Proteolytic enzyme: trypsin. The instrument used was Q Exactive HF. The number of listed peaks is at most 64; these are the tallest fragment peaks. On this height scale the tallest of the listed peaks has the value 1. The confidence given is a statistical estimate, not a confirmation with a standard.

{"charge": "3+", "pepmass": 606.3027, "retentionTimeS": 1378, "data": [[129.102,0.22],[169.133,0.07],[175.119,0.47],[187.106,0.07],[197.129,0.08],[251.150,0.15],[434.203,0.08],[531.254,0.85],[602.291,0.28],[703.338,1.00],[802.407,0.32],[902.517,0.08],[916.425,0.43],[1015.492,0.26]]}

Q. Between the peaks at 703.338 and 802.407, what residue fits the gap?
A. The spacing of 99.069 matches valine (V), whose residue mass is 99.068.

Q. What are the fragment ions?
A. y1 at 175.119; b2 at 251.150; y4 at 434.203; y5 at 531.254; y6 at 602.291; y7 at 703.338; y8 at 802.407; b8 at 916.425; b9 at 1015.492

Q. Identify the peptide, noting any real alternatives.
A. HLLHNDADVVTAPSGDR 0.99

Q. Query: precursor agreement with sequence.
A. The calculated value is m/z 606.3027, and the resulting error is -0.1 ppm.